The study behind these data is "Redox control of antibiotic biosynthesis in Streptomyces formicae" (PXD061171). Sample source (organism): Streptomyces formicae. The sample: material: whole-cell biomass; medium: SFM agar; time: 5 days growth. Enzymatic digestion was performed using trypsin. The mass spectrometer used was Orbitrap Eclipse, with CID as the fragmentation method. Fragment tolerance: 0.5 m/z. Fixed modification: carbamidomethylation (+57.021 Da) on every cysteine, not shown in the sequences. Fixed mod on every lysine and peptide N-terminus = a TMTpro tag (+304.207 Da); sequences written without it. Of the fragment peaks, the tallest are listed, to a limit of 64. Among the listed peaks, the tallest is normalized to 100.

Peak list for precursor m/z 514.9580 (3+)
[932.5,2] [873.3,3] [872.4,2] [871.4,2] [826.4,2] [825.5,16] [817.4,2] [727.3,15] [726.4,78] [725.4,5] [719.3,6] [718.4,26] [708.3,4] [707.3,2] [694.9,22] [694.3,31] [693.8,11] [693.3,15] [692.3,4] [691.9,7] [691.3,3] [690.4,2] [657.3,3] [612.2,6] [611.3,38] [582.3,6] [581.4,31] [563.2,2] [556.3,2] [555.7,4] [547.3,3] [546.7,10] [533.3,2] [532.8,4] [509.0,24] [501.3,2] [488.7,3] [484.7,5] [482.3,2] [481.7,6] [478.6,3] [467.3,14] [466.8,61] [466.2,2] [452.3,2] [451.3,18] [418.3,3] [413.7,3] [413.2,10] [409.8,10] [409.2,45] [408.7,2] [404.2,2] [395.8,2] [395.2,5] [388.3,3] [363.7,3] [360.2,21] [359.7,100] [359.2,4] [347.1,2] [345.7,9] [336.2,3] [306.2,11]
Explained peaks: {"y1 +K": 451.3, "y2 +C": 611.3, "y2^2": 306.2, "y3 +D": 726.4, "y3^2": 363.7, "y4 +V": 825.5, "y4^2": 413.2, "b1 +I": 418.3, "b2 +Y": 581.4, "b3 +H": 718.4, "b3^2": 359.7, "b4 +V": 817.4, "b4^2": 409.2, "b5 +D": 932.5, "b5^2": 466.8, "b6^2 +C": 546.7, "y3-18": 708.3, "a3": 690.4, "precursor-18^3": 509.0, "y1 iso1": 452.3, "b2 iso1": 582.3, "y2 iso1": 612.2, "b3 iso1": 719.3, "y3 iso1": 727.3, "y4 iso1": 826.4}
Peptide: IYHVDCK, firm
Modifications: only the fixed ones
Molecular formula: C57[13C]14H113N13[15N]4O18S
Calculated mass: 1541.8521 Da
Precursor mass error: +0.0 ppm
Cleavages seen: 6 of 6
Measured neutral mass: 1541.852 Da
Stretches of unproven order: none